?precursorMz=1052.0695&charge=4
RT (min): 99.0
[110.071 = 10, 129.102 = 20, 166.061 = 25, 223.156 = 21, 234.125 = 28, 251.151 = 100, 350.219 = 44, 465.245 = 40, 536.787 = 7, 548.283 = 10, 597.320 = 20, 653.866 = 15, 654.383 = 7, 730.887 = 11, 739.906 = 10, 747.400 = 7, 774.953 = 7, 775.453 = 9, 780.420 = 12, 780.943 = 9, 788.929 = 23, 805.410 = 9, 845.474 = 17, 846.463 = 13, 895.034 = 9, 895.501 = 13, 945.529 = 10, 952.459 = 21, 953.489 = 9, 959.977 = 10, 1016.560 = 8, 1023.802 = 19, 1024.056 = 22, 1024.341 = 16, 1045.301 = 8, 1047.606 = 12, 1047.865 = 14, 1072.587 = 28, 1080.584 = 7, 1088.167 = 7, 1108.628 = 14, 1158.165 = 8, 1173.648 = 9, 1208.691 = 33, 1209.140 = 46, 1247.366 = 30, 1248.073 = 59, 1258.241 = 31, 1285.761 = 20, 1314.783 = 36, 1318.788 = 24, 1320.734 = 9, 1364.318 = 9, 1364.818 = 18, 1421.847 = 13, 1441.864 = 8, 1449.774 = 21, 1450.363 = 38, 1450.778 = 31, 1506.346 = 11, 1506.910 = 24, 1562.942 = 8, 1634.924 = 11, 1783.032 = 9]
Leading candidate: LHVDPENFKLLGNVLVTVLAIHFGKEFTPEVQASWQK as its M+1 isotope
Probability correct: 0.90
Theoretical neutral mass: 4203.2521 Da
Explained intensity: 37%
Residues the ladder does not order: L1-H2, P5-F8, K9-L10, G12-V14, V16-T17, V18-I21, H22-A33, S34-K37
Interpreted peaks:
| m/z | ion |
|---|---|
| 110.071 | immonium H |
| 129.102 | y1-H2O |
| 223.156 | a2 |
| 251.151 | b2 |
| 350.219 | b3 |
| 465.245 | b4 |
| 548.283 | y4 |
| 597.320 | b10 2+ |
| 653.866 | b11 2+ |
| 730.887 | b13-NH3 2+ |
| 780.420 | b14-NH3 2+ |
| 788.929 | b14 2+ |
| 845.474 | b15 2+ |
| 945.529 | b17 2+ |
| 952.459 | b8 |
| 959.977 | y16 2+ |
| 1247.366 | y33 3+ |
| 1449.774 | y26 2+ |
| 1506.346 | y27 2+ |

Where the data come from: Organism of origin: Homo sapiens. The protein sample was treated with trypsin for digestion. The fragmentation method was HCD.